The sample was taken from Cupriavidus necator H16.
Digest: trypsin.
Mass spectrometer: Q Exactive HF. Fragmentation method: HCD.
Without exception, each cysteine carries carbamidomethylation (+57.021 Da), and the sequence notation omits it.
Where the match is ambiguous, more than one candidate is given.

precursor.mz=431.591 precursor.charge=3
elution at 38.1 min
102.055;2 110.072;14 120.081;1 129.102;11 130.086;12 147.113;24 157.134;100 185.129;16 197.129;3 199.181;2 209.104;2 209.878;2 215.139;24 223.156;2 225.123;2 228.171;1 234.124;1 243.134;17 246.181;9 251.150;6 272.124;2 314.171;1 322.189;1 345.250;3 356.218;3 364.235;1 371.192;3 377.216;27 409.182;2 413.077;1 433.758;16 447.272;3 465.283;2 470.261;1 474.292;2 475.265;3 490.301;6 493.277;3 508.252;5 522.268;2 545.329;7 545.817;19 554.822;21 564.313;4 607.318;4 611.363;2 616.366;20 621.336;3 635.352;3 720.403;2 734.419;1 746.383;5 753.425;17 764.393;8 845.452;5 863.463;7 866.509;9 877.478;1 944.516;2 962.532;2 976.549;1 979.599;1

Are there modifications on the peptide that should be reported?
No, none.

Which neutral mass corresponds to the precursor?
The m/z less the proton mass (1.00728), all multiplied by 3, is 1291.751 Da.

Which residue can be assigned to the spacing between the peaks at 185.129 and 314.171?
It works out to 129.042, which fits glutamate (E) (residue mass 129.043).

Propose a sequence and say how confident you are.
1. AIEILHAAEVVK (0.99)

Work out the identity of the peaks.
102.06 [E immonium] | 110.07 [H immonium] | 129.10 [y1-H2O] | 130.09 [y1-NH3] | 147.11 [y1] | 157.13 [a2] | 185.13 [b2] | 209.10 [int HA] | 215.14 [int IE-CO] | 223.16 [int LH-CO] | 225.12 [int IE-H2O] | 228.17 [y2-H2O] | 243.13 [int IE] | 246.18 [y2] | 251.15 [int LH] | 272.12 [int AAE] | 314.17 [b3] | 322.19 [int LHA] | 345.25 [y3] | 356.22 [int IEI] | 364.24 [int ILH] | 371.19 [int AAEV] | 377.22 [y7++] | 409.18 [int HAAE] | 433.76 [y8++] | 474.29 [y4] | 490.30 [y9++] | 493.28 [int EILH] | 545.33 [y5] | 545.82 [y10-H2O++] | 554.82 [y10++] | 611.36 [y11++] | 616.37 [y6] | 753.43 [y7] | 866.51 [y8] | 979.60 [y9]